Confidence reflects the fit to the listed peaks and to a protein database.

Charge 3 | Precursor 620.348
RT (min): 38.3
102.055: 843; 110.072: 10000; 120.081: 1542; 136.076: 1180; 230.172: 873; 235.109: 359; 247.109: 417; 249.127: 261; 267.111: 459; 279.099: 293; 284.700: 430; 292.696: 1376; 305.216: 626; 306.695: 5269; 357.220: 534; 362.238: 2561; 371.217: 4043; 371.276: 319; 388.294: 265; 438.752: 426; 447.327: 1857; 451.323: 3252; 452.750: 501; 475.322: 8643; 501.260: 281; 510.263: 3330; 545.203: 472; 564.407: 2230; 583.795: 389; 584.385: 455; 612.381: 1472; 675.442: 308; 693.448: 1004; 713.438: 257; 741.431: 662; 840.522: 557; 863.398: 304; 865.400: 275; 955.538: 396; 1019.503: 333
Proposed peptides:
1. (tmtpro)-GIHEYDFEIK(tmtpro) [confident, 99%]
Modifications: a TMTpro tag on the N-terminus and a TMTpro tag on K10; Share of listed intensity explained: 89%; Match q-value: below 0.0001; Protein match: Guanine nucleotide-binding protein subunit alpha-13 (Gna13, P27601); Protein positions: 205-214; Taxon: Mus musculus; Order not fixed by the main ion series: none
Matched peaks:
451.323 y1
564.407 y2
693.448 y3
840.522 y4
955.538 y5
362.238 b1
475.322 b2
612.381 b3
306.695 b3++
741.431 b4
371.217 b4++
452.750 b5++
510.263 b6++
583.795 b7++
675.442 y3-H2O
501.260 b6-H2O++
447.327 a2
584.385 a3
267.111 HE internal
279.099 YD internal
545.203 HEYD internal
102.055 immonium E
110.072 immonium H
120.081 immonium F
136.076 immonium Y
305.216 whole tag

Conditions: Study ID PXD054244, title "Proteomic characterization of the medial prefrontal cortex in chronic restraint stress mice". The biological material was derived from Mus musculus. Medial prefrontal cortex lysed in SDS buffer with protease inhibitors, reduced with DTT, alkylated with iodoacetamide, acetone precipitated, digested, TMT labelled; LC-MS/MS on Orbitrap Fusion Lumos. Sample details: material: medial prefrontal cortex. Cleaved with trypsin. What were the spectra measured on? Orbitrap Fusion Lumos.